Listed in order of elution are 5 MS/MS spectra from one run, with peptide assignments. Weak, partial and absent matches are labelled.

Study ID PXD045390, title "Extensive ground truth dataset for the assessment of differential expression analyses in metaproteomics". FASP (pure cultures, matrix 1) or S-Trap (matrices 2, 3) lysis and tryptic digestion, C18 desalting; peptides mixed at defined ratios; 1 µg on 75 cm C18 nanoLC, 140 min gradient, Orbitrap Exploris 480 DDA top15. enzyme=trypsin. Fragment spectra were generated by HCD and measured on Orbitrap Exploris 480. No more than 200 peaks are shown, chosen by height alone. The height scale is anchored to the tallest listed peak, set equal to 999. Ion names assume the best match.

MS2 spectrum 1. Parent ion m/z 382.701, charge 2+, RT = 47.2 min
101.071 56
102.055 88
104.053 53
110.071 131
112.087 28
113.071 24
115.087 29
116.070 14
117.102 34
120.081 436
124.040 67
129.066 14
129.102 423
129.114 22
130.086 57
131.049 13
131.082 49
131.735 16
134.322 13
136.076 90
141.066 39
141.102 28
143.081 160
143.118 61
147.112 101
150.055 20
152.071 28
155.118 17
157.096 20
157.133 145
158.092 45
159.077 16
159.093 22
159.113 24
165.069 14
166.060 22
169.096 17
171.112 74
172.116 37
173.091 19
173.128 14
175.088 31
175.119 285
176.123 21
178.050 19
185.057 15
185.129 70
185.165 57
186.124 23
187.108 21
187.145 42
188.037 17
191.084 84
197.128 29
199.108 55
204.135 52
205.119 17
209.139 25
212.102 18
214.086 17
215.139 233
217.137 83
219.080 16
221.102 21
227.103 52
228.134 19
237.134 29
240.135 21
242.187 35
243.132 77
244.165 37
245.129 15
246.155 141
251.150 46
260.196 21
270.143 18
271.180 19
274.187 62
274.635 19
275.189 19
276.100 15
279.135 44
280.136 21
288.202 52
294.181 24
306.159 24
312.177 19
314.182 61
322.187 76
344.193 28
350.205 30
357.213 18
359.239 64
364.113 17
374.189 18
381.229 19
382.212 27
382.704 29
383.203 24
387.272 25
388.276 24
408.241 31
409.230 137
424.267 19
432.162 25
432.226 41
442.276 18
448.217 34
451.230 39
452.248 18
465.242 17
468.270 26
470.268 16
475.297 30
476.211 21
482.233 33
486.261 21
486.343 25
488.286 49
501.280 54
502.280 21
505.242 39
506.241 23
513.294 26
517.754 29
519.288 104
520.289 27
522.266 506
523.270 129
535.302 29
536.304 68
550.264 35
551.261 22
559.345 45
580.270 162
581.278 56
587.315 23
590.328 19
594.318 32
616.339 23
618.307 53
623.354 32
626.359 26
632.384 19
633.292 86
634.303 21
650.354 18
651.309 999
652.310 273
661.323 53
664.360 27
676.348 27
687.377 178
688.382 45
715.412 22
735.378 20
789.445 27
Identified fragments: nothing assigned
Rank 1: no confident match

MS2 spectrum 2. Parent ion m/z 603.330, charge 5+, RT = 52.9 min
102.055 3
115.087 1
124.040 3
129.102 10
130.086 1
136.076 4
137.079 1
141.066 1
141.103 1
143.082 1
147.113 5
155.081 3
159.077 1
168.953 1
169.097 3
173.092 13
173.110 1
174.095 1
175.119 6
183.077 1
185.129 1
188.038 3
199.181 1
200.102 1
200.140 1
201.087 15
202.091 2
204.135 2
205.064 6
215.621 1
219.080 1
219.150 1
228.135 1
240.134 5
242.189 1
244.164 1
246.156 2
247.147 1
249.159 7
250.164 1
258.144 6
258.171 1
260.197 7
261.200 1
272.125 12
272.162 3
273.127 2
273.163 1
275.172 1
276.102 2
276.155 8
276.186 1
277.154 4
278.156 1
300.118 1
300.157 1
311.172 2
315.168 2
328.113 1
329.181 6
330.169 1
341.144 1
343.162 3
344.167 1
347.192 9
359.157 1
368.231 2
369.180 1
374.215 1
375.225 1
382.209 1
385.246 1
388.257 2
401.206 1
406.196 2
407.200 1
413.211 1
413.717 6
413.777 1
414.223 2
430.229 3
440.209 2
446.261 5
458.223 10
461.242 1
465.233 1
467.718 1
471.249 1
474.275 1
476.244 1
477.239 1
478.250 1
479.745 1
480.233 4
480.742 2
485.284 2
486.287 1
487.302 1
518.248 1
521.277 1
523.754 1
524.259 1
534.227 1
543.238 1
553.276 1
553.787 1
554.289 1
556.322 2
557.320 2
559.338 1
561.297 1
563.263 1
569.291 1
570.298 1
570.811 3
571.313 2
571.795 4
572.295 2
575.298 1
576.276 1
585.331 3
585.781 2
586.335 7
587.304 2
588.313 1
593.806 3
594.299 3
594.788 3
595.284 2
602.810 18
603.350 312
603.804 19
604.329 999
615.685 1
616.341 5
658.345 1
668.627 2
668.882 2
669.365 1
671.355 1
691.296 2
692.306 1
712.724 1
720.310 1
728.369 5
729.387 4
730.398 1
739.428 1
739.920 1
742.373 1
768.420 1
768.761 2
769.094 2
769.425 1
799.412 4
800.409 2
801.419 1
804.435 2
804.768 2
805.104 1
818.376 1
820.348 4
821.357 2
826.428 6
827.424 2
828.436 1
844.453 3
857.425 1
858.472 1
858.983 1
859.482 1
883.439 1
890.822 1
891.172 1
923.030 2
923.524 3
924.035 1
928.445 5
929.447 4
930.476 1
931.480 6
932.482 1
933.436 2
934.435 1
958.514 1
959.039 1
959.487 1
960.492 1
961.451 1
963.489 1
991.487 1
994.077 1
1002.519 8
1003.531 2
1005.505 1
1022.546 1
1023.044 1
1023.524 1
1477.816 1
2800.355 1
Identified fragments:
mz,ion
147.113,y1
260.197,y2
375.225,y3
587.304,y5
658.345,y6
729.387,y7
826.428,y8
413.717,y8^2+
768.420,y22^3+
858.472,y25^3+
890.822,y26^3+
201.087,b2
272.125,b3
343.162,b4
440.209,b5
129.102,y1-H2O
130.086,y1-NH3
569.291,y5-H2O
1002.519,y19-H2O^2+
183.077,b2-H2O
173.092,a2
315.168,a4
228.135,int(AGV)
240.134,int(AAP)
311.172,int(AAPA)
328.113,int(PDD)
368.231,int(PAAK)
369.180,int(EAAP)
401.206,int(ALTD)
102.055,Imm-E
174.095,a2 13C
202.091,b2 13C
261.200,y2 13C
273.127,b3 13C
344.167,b4 13C
414.223,y8^2+ 13C
588.313,y5 13C
768.761,y22^3+ 13C
769.094,y22^3+ 13C2
769.425,y22^3+ 13C3
Rank 1: AEAAPAAKPALTDKNRPAGVEKPAAPDDLK, 90%
PTMs: none
Matched intensity: 8%
Bond coverage: 12 of 29
Order taken from the database: A1-E2, A6-K8, P9-K22, P26-D27
Another precursor seems to contribute: GM[Oxidation]ASDIEIQAR/2 at m/z 603.79, with y1 175.119, b2 205.064, y2 246.156, b3 276.102, y3 374.215, y4 487.302, y5 616.341, y7 844.453, y8 931.480

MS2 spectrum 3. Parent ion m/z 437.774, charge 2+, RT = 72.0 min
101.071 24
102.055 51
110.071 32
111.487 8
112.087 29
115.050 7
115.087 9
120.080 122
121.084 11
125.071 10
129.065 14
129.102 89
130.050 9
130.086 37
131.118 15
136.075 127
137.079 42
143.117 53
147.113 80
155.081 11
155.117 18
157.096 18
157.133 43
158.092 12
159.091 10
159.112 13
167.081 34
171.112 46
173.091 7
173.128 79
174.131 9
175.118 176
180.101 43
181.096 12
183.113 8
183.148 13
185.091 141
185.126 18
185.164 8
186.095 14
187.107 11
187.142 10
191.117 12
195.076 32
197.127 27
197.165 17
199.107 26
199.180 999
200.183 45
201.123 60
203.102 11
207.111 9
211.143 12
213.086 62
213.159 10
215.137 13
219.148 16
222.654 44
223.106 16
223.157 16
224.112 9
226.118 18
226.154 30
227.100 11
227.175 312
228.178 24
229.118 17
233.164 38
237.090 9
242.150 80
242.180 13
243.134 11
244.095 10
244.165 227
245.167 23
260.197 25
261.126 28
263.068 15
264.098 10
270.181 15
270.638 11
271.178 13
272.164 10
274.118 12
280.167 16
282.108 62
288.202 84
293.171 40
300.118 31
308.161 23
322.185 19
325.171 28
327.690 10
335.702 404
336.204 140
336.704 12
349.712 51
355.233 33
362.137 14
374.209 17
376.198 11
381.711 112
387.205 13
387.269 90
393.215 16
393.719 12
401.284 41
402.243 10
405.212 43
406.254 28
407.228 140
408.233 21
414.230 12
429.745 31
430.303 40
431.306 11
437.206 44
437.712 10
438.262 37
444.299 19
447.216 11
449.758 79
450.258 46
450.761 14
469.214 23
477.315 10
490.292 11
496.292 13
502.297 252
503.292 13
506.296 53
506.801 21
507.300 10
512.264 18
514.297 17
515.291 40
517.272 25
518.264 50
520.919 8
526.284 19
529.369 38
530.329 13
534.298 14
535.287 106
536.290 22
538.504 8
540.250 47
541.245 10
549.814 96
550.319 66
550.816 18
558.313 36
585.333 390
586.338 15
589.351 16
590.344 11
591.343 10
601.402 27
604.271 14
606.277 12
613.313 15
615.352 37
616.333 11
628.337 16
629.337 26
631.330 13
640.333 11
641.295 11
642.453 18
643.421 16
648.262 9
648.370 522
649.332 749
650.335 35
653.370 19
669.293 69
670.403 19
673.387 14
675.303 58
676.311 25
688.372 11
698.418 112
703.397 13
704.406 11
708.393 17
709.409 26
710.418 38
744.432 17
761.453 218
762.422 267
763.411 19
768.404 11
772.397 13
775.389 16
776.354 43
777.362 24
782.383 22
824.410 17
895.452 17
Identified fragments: nothing assigned
Rank 1: none found

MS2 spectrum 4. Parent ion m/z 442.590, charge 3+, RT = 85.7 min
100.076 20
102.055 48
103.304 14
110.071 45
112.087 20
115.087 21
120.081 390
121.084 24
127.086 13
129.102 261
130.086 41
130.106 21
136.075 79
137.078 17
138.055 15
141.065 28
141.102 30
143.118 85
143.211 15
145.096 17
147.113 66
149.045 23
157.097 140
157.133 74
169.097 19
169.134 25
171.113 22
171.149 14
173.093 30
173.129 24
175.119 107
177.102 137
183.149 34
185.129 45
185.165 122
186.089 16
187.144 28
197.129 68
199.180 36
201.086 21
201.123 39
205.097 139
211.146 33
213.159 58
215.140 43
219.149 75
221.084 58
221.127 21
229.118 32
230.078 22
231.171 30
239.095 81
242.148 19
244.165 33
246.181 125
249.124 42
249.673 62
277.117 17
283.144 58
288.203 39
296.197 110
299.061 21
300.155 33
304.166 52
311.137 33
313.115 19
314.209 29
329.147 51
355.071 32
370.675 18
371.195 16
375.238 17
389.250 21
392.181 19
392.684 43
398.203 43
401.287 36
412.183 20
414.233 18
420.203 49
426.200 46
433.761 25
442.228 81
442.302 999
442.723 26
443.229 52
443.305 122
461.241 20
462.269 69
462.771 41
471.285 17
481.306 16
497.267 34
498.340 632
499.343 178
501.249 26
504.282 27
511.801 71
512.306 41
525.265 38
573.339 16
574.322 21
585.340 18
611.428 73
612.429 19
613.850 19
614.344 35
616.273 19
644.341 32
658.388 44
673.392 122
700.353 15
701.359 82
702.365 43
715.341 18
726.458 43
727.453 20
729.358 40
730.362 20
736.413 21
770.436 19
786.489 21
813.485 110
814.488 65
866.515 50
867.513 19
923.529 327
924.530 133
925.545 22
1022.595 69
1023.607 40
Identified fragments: nothing assigned
Rank 1: unidentified

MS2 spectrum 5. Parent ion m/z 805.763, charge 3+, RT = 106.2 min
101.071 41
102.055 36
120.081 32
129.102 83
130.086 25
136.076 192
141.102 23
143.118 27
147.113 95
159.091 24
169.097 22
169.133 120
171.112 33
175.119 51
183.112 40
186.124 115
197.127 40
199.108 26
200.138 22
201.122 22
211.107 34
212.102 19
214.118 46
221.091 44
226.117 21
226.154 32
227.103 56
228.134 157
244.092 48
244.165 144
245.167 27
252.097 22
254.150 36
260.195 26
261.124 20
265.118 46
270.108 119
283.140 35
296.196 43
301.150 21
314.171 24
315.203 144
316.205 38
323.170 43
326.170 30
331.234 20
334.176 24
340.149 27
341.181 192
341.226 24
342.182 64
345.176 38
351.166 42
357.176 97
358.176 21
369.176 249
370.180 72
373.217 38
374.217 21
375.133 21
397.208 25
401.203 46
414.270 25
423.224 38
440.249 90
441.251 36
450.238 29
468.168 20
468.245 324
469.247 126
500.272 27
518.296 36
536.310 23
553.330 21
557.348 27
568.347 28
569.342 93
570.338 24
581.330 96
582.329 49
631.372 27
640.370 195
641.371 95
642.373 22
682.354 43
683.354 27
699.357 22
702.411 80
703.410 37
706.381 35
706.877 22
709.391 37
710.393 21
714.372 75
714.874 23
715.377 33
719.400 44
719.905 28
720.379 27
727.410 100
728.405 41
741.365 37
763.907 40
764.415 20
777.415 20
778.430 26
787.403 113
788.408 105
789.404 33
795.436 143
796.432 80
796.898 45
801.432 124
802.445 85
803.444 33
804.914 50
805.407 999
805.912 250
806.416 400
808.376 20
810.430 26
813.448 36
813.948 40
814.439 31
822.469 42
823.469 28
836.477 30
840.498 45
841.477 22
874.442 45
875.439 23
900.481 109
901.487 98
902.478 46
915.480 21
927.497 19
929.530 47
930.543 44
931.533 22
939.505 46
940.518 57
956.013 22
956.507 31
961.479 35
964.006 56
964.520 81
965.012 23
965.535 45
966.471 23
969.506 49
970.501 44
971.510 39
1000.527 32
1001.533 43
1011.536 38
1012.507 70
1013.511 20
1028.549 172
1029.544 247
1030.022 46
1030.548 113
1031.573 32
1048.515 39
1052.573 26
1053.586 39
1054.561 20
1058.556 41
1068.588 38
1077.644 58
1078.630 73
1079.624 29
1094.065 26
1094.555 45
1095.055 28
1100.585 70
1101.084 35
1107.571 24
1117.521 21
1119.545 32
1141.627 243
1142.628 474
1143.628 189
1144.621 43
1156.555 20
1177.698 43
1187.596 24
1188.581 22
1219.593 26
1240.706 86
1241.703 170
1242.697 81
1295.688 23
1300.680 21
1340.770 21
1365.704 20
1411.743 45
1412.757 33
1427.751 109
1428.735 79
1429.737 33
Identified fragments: nothing assigned
Rank 1: not identified
Part of the spectrum fits: DGPVVIQLM[Oxidation]PEVAPK/2 at m/z 804.94, with y1 147.113, y2 244.165, b3 270.108, y3 315.203, b4 369.176, y4 414.270, b5 468.245, b6 581.330, y6 640.370, b7 709.391, y7 787.403, b8 822.469, y8 900.481, b9 969.506, y9 1028.549, y10 1141.627, b13 1365.704